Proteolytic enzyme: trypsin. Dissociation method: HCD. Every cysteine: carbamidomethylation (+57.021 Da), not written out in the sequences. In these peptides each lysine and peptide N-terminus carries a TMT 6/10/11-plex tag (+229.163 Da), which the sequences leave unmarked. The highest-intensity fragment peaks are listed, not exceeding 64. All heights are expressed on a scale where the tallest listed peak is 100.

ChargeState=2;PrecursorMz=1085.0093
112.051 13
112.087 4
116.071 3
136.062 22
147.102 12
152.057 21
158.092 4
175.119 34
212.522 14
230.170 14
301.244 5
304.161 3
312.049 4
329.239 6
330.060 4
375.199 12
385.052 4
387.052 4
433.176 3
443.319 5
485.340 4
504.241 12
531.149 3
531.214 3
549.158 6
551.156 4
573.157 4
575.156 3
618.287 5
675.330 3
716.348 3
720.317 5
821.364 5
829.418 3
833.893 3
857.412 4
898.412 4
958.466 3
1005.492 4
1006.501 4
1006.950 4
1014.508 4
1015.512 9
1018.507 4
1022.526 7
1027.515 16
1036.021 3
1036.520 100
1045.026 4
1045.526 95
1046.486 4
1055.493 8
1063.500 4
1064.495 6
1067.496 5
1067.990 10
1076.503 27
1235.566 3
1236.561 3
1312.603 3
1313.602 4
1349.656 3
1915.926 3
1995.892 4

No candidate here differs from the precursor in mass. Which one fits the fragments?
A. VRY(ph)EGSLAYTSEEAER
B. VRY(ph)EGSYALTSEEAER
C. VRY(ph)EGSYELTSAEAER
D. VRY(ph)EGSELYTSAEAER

B fits best. The b and y ions that match come to 10 for A, 13 for B, 9 for C and 8 for D.

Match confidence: 0.99
Assignments:
- 112.087: imm(R-17)
- 158.092: y1-17
- 175.119: y1
- 230.170: tag ion
- 301.244: a1
- 304.161: y2
- 329.239: b1
- 375.199: y3
- 485.340: b2
- 504.241: y4
- 618.287: b8^2
- 716.348: b10-18^2
- 720.317: y6
- 821.364: y7
- 829.418: a4
- 857.412: b4
- 1005.492: y9
- 1006.501: y9 isotope
- 1036.021: prec-98^2
- 1076.503: prec-17^2
- 1235.566: b8
- 1236.561: b8 isotope
- 1312.603: y12
- 1313.602: y12 isotope